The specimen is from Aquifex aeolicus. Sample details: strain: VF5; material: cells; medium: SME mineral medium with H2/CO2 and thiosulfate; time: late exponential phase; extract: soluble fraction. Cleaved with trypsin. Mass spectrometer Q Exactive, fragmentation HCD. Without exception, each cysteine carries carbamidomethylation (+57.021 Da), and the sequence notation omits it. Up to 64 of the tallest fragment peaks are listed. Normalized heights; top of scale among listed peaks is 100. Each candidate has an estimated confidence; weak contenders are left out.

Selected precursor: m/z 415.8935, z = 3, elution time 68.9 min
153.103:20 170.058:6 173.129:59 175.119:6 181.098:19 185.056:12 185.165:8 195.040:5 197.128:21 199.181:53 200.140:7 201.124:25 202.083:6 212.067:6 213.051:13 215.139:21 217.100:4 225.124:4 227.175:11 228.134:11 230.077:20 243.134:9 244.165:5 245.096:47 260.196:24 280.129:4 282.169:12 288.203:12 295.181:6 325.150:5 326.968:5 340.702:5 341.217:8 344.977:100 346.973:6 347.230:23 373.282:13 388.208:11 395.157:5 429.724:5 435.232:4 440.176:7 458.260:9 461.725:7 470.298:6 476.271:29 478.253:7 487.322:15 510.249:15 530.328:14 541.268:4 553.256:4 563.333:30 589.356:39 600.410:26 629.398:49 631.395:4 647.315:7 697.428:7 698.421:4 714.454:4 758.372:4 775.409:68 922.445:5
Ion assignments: y2 244.165 | y4 563.333 | y4 2+ 282.169 | y6 775.409 | y6 2+ 388.208 | y7 922.445 | y7 2+ 461.725 | y8 2+ 510.249 | b2 227.175 | y7-CH4SO 2+ 429.724 | y8-CH4SO 2+ 478.253 | a2 199.181
Candidate: IIPM(ox)PDYRPK (0.99)
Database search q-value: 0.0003 | From protein: 2-oxoglutarate:ferredoxin oxidoreductase (aq_1166, O67228) | Organism: Aquifex aeolicus | Observed mass: 1244.659 Da